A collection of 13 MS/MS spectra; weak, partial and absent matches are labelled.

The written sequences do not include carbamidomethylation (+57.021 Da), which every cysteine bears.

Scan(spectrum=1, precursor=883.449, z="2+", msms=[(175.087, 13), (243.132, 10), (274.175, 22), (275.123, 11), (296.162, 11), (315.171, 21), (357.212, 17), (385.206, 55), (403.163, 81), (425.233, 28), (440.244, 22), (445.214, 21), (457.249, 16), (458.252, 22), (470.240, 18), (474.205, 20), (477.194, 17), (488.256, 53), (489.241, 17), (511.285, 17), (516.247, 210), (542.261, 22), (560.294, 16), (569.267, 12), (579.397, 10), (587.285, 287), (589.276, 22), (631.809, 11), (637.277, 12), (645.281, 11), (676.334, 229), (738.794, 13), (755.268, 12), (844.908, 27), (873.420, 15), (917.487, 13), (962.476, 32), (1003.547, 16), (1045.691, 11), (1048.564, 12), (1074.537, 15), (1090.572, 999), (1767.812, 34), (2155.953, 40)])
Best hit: VFDKEGNGKVM[Oxidation]GAELR
Conf.: long shot, 30%
Fragment annotation:
ion	m/z
y10	1090.572
b6	676.334
b9^2	488.256
b10	1074.537
int EL	243.132

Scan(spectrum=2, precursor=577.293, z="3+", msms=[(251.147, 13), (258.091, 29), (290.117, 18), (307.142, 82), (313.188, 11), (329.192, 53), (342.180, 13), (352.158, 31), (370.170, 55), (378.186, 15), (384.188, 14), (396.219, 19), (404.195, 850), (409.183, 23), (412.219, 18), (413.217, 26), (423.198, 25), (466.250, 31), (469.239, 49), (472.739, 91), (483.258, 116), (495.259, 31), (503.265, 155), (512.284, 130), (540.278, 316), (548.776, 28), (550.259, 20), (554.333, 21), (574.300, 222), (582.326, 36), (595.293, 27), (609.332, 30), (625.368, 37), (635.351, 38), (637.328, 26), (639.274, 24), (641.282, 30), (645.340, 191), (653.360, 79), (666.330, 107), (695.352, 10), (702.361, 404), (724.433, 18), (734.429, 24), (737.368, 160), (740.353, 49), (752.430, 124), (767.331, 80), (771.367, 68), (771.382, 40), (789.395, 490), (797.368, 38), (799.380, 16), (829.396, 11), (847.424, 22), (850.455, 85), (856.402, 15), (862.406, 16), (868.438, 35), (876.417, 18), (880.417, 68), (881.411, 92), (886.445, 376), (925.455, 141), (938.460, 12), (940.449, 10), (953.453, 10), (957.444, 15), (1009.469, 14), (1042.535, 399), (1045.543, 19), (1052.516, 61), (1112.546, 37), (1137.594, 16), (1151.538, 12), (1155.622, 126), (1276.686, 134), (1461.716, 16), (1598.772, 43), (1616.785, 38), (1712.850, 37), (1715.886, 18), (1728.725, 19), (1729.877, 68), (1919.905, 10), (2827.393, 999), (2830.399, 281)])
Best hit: LHSEGDQLLAAEHPGR
Conf.: very likely, 90%
Bonds covered: 10 of 15
Fragment annotation:
ion	m/z
y3	329.192
y4	466.250
y5	595.293
y6	666.330
y7	737.368
y8	850.455
y14^2	740.353
y15	1616.785
b2	251.147
b6	639.274
b7	767.331
b8	880.417
y14-H2O	1461.716
y15-H2O	1598.772
b8-H2O	862.406

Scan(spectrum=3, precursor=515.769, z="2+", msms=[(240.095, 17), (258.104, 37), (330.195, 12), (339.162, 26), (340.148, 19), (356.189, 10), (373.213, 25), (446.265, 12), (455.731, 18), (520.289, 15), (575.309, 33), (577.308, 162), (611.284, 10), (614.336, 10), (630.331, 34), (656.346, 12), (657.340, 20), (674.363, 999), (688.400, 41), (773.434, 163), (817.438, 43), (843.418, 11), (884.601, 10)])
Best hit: EQVPGFTPR
Conf.: near certain, 99%
Bonds covered: 5 of 8
Fragment annotation:
ion	m/z
y3	373.213
y4	520.289
y5	577.308
y6	674.363
y7	773.434
b2	258.104
y3-NH3	356.189
y6-H2O	656.346
y6-NH3	657.340
b2-H2O	240.095
b3-H2O	339.162
b3-NH3	340.148

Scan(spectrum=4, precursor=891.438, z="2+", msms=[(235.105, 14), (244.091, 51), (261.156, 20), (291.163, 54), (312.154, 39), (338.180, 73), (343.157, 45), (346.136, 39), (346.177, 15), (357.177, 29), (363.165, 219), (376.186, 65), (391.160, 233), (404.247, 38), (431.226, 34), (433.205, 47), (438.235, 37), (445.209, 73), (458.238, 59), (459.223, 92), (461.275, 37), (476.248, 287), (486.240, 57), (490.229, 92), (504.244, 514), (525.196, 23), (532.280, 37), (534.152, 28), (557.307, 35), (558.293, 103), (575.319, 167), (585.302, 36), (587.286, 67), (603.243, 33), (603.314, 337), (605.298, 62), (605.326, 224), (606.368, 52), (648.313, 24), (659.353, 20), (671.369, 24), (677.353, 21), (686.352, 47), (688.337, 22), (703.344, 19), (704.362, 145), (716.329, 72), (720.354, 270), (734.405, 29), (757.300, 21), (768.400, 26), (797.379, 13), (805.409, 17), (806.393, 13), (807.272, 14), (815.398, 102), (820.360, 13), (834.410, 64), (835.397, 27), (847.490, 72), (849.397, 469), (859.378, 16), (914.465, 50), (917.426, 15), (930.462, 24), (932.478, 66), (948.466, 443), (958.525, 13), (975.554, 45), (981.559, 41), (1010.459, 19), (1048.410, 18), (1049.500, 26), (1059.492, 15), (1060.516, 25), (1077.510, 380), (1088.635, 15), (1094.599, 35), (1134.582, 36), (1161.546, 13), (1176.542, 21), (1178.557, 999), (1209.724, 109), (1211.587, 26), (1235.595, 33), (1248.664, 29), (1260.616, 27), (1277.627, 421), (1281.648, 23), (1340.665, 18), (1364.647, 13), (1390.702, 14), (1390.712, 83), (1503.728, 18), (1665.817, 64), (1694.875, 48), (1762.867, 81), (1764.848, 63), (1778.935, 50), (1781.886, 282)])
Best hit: SHLYFWTLEGSSLNK
Conf.: very likely, 90%
Bonds covered: 8 of 14
Fragment annotation:
ion	m/z
y2	261.156
y4	461.275
y6	605.326
y10	1134.582
y11	1281.648
y14	1694.875
b3	338.180
b5	648.313
b6	834.410
b7-H2O	917.426
b7-H2O^2	459.223
b13-H2O	1503.728
p	1781.886

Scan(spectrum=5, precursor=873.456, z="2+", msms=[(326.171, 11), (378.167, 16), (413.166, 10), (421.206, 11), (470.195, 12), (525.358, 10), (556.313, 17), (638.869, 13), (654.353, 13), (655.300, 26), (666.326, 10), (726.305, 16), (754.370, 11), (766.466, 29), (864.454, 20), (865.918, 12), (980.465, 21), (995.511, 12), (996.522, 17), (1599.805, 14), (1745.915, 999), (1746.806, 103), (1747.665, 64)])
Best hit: RSPSKPLPEVTDEYK
Conf.: very likely, 90%
Bonds covered: 6 of 14
Fragment annotation:
ion	m/z
y5	655.300
y6	754.370
y8	980.465
b5	556.313
b7	766.466
b12^2	654.353
b14	1599.805
y3-H2O	421.206
p-H2O^2	864.454
p	1745.915

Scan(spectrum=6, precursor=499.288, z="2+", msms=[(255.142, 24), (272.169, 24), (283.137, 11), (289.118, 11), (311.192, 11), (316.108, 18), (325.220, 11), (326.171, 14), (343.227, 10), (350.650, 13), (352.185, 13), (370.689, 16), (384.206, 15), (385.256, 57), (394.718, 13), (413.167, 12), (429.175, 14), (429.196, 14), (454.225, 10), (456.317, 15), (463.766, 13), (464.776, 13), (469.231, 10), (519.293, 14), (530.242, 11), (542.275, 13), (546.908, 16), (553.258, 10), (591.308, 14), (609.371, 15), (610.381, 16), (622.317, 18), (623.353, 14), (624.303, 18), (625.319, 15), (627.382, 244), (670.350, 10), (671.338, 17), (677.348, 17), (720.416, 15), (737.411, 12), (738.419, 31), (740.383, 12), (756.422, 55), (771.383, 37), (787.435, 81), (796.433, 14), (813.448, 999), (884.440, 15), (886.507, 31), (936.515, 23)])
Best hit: AIGEELLPR
Conf.: near certain, 99%
Bonds covered: 6 of 8
Fragment annotation:
ion	m/z
y2	272.169
y3	385.256
y5	627.382
y6	756.422
y7	813.448
y8^2	463.766
y2-NH3	255.142
y5-H2O	609.371
y6-H2O	738.419
y7-NH3	796.433
int IGEE	429.196

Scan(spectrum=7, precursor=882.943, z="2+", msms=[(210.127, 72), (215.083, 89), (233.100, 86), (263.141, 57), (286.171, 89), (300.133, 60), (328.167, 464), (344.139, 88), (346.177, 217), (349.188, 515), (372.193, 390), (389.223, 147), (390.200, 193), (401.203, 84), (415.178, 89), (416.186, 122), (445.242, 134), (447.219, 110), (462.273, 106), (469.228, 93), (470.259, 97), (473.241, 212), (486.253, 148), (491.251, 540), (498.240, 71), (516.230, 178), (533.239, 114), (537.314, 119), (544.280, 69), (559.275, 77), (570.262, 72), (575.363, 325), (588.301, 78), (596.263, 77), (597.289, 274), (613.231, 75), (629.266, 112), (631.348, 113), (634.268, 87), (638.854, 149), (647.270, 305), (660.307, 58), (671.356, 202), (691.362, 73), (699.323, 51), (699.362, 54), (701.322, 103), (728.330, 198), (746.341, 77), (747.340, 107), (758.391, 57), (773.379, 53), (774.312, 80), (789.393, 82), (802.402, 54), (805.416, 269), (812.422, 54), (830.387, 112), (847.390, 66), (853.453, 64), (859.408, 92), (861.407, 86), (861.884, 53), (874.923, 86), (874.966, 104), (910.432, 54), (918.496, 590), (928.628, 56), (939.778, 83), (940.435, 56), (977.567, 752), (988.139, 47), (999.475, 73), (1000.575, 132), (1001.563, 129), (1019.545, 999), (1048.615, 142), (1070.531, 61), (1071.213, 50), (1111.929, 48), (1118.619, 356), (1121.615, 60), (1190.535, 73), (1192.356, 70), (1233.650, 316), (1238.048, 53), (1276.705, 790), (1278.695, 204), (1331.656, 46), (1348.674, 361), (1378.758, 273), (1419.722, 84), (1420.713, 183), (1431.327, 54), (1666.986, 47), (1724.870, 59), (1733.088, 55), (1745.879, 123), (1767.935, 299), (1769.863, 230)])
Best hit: MTLADDVTLDDLIMAK
Conf.: near certain, 99%
Bonds covered: 10 of 15
Fragment annotation:
ion	m/z
y3	349.188
y4	462.273
y5	575.363
y7	805.416
y8	918.496
y9	1019.545
y10	1118.619
y11	1233.650
y12	1348.674
y13	1419.722
b3	346.177
b6	647.270
b7	746.341
b8	847.390
b11	1190.535
y4-NH3	445.242
y12-NH3	1331.656
y14-NH3^2	758.391
b2-H2O	215.083
b3-H2O	328.167
b6-H2O	629.266
b7-H2O	728.330
int TLAD	401.203
int DLIM	473.241

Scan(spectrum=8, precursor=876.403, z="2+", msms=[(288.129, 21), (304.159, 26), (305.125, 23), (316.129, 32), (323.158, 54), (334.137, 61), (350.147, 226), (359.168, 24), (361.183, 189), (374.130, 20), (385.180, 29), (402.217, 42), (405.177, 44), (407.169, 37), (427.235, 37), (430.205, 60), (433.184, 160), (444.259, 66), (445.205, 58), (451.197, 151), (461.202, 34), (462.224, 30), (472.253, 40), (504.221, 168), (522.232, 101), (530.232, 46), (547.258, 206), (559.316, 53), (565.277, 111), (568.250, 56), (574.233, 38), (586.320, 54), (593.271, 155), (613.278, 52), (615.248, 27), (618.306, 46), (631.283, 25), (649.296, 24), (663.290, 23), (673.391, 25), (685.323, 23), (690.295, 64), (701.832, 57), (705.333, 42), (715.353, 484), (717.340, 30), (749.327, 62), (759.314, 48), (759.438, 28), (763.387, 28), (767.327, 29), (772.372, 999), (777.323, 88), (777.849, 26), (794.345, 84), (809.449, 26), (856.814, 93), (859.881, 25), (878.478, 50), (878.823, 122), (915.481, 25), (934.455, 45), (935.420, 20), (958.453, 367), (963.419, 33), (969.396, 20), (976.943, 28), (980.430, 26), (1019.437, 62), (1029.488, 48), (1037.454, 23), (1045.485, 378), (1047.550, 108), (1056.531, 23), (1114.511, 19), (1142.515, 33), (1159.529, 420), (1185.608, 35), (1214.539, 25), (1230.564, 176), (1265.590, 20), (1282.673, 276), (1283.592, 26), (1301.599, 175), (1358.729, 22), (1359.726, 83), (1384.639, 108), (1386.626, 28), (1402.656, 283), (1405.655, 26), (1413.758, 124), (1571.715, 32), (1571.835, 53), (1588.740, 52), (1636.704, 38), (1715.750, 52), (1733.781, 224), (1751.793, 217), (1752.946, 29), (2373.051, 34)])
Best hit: YWTAANSWGPAWGER
Conf.: near certain, 99%
Bonds covered: 13 of 14
Fragment annotation:
ion	m/z
y2	304.159
y3	361.183
y4	547.258
y5	618.306
y6	715.353
y7	772.372
y8	958.453
y9	1045.485
y10	1159.529
y11	1230.564
y12	1301.599
y13	1402.656
y13^2	701.832
y14	1588.740
b2	350.147
b3	451.197
b4	522.232
b5	593.271
b7	794.345
b8	980.430
b9	1037.454
y4-NH3	530.232
y10-NH3	1142.515
y12-H2O	1283.592
y13-H2O	1384.639
y14-NH3	1571.715
b3-H2O	433.184
b4-H2O	504.221
b6-NH3	690.295
b7-NH3	777.323
b9-H2O	1019.437
a5	565.277
p	1751.793
int WTA	359.168
int WTAA	430.205

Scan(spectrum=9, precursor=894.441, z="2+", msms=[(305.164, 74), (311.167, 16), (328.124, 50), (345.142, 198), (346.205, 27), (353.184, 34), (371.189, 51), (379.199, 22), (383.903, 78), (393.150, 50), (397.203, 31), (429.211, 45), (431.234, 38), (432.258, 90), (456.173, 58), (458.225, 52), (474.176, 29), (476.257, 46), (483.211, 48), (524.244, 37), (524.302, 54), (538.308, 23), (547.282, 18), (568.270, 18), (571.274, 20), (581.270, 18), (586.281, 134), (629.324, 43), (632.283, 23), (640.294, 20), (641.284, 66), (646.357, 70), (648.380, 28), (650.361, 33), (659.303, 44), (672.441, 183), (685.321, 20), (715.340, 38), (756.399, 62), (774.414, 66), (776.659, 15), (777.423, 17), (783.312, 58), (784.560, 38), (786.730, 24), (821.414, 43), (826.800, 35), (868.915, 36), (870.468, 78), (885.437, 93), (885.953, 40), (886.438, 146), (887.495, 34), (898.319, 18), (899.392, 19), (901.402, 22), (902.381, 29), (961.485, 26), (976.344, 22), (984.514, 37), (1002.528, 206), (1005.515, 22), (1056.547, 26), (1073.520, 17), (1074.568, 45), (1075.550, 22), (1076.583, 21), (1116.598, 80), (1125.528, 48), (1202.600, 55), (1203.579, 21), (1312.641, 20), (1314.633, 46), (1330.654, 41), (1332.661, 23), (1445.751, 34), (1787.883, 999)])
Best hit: ESQLQEADLQVDKER
Conf.: near certain, 99%
Bonds covered: 10 of 14
Fragment annotation:
ion	m/z
y3	432.258
y4	547.282
y5	646.357
y6	774.414
y7	887.495
y8	1002.528
y10	1202.600
y11	1330.654
b3	345.142
b4	458.225
b5	586.281
b6	715.340
b8	901.402
y5-NH3	629.324
y6-H2O	756.399
y7-NH3	870.468
y8-H2O	984.514
y9-NH3	1056.547
y11-H2O	1312.641
y14-NH3^2	821.414
b5-H2O	568.270
b10-NH3	1125.528
p-H2O^2	885.437
p	1787.883

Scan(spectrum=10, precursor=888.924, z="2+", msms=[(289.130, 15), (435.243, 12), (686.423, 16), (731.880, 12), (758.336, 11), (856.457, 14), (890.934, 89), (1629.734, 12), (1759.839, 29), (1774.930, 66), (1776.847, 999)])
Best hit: LRENELTYYCCKK
Conf.: very likely, 90%
Bonds covered: 3 of 12
Fragment annotation:
ion	m/z
y3	435.243
y5	758.336
b7	856.457
p	1776.847

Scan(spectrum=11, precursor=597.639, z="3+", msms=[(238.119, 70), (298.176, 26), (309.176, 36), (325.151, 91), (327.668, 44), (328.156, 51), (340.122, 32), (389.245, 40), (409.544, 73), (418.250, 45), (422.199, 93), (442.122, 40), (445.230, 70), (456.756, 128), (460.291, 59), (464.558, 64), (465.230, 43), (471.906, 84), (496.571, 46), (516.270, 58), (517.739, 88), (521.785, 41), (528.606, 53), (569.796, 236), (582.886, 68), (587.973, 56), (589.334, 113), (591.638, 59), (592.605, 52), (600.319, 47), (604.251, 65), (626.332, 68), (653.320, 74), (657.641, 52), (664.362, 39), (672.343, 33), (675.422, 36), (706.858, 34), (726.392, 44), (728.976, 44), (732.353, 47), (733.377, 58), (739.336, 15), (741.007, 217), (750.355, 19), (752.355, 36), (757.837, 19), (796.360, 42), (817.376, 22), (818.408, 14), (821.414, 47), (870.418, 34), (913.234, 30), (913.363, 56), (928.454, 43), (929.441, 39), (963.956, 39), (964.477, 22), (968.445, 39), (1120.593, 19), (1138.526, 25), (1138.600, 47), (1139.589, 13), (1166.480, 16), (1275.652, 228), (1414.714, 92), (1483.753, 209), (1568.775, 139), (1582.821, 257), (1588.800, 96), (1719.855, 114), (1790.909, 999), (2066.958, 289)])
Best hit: AHVAHHPISDHEATLR
Conf.: near certain, 99%
Bonds covered: 12 of 15
Fragment annotation:
ion	m/z
y3	389.245
y4	460.291
y5	589.334
y6	726.392
y8	928.454
y10	1138.600
y10^2	569.796
y11	1275.652
y12^2	706.858
y13	1483.753
y14	1582.821
y15	1719.855
b5	516.270
b6	653.320
b14^2	752.355
y10-H2O	1120.593
y13-H2O^2	733.377
p-H2O^3	591.638
p	1790.909
int PIS	298.176
int HVAH	445.230

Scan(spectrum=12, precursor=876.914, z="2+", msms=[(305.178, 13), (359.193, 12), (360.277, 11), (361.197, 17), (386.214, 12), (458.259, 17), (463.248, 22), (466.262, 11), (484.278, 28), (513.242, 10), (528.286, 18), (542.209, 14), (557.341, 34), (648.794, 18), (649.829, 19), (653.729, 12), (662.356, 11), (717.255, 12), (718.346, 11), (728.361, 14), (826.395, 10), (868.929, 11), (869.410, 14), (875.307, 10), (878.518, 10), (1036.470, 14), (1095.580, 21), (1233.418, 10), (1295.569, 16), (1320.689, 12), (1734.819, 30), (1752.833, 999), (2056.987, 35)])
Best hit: TKEVVCTNCPTGTTGK
Conf.: very likely, 90%
Bonds covered: 6 of 15
Fragment annotation:
ion	m/z
y3	305.178
y5	463.248
y10	1036.470
y12	1295.569
y15^2	826.395
b3	359.193
b4	458.259

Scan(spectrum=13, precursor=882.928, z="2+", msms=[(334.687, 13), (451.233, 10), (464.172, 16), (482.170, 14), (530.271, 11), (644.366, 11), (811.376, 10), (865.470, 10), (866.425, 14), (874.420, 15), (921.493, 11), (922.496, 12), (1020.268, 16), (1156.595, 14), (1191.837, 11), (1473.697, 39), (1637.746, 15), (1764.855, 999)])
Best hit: KYGTCPHGGYGLGLER
Conf.: toss-up, 60%
Fragment annotation:
ion	m/z
y6	644.366
y9	921.493
y14	1473.697
p-NH3^2	874.420
p	1764.855
y9+i	922.496

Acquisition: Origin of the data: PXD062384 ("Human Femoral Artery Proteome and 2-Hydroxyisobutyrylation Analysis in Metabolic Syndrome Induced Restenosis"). Sample species: Homo sapiens. The enzyme used for digestion was trypsin. For these measurements the instrument was timsTOF Pro. Charge deconvolution was applied to those fragments whose charge was readable.